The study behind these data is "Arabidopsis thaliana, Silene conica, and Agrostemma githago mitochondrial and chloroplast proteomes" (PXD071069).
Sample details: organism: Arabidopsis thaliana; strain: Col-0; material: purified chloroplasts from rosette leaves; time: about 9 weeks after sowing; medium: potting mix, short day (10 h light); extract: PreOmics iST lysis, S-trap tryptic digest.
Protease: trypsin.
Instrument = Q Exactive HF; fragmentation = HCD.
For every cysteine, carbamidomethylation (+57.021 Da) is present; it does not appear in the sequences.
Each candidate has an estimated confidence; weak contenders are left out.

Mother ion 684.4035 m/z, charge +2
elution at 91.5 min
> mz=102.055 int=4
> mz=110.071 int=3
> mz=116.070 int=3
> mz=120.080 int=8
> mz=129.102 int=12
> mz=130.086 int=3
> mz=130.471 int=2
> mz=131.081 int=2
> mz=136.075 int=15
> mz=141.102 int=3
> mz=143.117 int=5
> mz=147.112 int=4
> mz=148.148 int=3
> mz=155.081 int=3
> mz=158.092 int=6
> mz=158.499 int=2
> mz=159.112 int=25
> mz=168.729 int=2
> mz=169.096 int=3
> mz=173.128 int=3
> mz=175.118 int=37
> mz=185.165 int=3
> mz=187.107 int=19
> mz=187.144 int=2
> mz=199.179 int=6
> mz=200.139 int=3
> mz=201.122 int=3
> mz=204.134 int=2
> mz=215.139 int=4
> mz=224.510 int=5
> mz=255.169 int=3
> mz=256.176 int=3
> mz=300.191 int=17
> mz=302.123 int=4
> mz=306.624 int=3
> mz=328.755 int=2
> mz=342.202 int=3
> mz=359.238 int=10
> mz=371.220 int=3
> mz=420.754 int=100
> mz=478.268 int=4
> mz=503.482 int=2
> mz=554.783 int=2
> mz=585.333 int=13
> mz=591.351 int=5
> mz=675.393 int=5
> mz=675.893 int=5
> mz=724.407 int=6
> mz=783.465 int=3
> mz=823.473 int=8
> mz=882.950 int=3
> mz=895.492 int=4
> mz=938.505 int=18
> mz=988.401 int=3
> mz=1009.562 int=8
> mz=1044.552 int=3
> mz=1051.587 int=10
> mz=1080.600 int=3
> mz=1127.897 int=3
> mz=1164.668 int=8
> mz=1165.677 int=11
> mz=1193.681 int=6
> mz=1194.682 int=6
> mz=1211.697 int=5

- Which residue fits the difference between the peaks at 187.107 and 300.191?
  Difference 113.084, in line with leucine or isoleucine (L/I) (residue mass 113.084).

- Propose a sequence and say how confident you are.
  SVLIDVRPEALR
P(correct): 0.99

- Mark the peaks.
  102.06 = imm(E), 158.09 = y1-NH3, 159.11 = a2, 169.10 = b2-H2O, 175.12 = y1, 187.11 = b2, 256.18 = VR internal, 300.19 = b3, 342.20 = LID internal, 359.24 = y3, 371.22 = y6++, 420.75 = y7++, 478.27 = y8++, 585.33 = y5, 591.35 = y10++, 675.39 = prec-H2O++, 675.89 = prec-NH3++, 724.41 = y6-NH3, 783.47 = b7, 823.47 = y7-NH3, 938.51 = y8-NH3, 1009.56 = b9, 1051.59 = y9-NH3, 1080.60 = b10, 1164.67 = y10-NH3, 1165.68 = y10-NH3 13C, 1193.68 = b11, 1194.68 = b11 13C

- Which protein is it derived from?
  (thale cress) hypothetical protein (AT9943_LOCUS14067, A0A7G2ESL0, Arabidopsis thaliana), residues 380 to 391 (other genes whose proteins hold it: 5).

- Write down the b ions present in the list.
  b2, b3, b7, b9, b10 and b11.